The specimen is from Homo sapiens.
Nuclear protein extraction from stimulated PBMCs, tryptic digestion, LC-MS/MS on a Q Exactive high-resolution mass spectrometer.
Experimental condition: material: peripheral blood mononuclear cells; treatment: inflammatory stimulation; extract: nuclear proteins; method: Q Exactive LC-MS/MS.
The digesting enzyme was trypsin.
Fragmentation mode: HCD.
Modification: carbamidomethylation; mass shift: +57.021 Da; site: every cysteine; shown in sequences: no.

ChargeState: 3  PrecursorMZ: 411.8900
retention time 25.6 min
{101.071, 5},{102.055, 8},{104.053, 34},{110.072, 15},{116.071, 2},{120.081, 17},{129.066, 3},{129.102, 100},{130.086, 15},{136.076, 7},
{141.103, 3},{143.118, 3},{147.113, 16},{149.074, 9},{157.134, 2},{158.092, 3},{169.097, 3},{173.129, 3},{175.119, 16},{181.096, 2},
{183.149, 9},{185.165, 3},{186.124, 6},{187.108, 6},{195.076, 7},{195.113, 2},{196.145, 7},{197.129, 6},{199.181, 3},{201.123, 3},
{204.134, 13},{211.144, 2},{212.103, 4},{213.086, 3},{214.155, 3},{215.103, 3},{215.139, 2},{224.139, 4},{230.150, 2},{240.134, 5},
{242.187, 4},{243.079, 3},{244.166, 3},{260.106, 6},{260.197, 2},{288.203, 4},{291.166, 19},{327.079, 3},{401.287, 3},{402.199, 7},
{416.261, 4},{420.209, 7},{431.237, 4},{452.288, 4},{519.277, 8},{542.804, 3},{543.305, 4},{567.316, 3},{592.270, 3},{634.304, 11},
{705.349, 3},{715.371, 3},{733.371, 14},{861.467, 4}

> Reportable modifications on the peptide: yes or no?
No, none.

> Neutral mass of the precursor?
Mass (neutral) 1232.648 Da, computed as (m/z − 1.00728) × 3.

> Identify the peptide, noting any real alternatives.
{"MQLKVDVESGK": 0.99}

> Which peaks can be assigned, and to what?
m/z 101.071: Imm-Q
m/z 102.055: Imm-E
m/z 104.053: Imm-M
m/z 129.102: y_1-H2O
m/z 130.086: y_1-NH3
m/z 147.113: y_1
m/z 186.124: y_2-H2O
m/z 187.108: y_2-NH3
m/z 204.134: y_2
m/z 243.079: b_2-NH3
m/z 260.106: b_2
m/z 291.166: y_3
m/z 402.199: y_4-H2O
m/z 420.209: y_4
m/z 431.237: y_8^2+
m/z 519.277: y_5
m/z 542.804: y_10-H2O^2+
m/z 634.304: y_6
m/z 733.371: y_7
m/z 861.467: y_8

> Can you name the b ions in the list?
b2.

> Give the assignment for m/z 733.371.
Assignment for m/z 733.371: y_7, i.e. the last 7 residues (VDVESGK), charge 1+.

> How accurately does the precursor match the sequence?
m/z (calc) = 411.8884; error = +3.8 ppm.